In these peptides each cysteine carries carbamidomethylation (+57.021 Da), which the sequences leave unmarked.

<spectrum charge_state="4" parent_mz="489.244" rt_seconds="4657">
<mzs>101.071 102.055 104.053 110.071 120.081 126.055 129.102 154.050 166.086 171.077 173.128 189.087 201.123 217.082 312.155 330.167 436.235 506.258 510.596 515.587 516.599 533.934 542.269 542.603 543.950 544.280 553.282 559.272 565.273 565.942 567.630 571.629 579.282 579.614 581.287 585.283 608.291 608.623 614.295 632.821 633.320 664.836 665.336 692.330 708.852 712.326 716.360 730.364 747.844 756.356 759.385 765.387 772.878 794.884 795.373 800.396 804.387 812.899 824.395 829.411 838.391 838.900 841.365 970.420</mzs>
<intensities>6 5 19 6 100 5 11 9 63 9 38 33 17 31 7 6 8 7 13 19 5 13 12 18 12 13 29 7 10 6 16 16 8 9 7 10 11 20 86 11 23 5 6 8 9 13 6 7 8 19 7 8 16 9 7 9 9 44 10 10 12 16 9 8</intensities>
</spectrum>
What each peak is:
166.086: y1
581.287: y4
712.326: y5
841.365: y6
970.420: y7
692.330: y10(2+)
756.356: y11(2+)
812.899: y12(2+)
542.269: y12(3+)
585.283: y13(3+)
614.295: y14(3+)
201.123: b2
330.167: b3
765.387: b12(2+)
510.596: b12(3+)
829.411: b13(2+)
553.282: b13(3+)
747.844: y11-NH3(2+)
804.387: y12-NH3(2+)
312.155: b3-H2O
173.128: a2
189.087: int SE-CO
217.082: int SE
101.071: Q immonium
102.055: E immonium
104.053: M immonium
120.081: F immonium
542.603: y12(3+)+i
Leading candidate: LSELQRKEEEMRQMF (prob. 0.99)
Monoisotopic mass: 1952.9448 Da
Protein match: Septin-8 (SEPTIN8, Q92599)

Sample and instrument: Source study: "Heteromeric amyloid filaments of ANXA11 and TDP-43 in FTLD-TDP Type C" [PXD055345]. The sample analysed here came from Homo sapiens. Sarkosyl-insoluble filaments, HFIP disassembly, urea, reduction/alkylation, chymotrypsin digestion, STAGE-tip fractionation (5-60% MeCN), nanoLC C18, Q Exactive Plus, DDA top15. Protease used: chymotrypsin. Tandem mass spectra were obtained on Q Exactive Plus by means of HCD fragmentation.